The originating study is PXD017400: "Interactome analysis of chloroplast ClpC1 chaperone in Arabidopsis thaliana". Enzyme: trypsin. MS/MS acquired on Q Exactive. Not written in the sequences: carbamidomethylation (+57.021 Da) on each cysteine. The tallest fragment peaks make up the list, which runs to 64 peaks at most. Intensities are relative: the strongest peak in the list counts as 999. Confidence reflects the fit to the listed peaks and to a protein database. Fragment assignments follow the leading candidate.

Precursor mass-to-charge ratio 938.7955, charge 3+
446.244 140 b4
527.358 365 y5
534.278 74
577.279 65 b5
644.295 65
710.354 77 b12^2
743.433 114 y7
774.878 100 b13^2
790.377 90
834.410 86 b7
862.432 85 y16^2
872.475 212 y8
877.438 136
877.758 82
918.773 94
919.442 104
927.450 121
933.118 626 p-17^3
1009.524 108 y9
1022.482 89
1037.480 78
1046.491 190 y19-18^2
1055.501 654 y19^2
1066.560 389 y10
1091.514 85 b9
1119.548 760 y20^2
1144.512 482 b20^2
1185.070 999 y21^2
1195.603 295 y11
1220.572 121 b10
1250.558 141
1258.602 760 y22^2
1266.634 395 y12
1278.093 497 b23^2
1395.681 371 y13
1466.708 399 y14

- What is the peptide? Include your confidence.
  * ANLFMKEQEEKAEAEGHESEPIGLK (high)

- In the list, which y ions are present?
  y5, y7, y8, y9, y10, y11, y12, y13, y14, y16, y19, y20, y21 and y22.

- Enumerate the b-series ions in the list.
  b4, b5, b7, b9, b10, b12, b13, b20 and b23.

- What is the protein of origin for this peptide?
  F14M2.10 protein (F14M2.10, Q9LQ30), residues 120 to 144 (not unique: other genes encoding it, 5).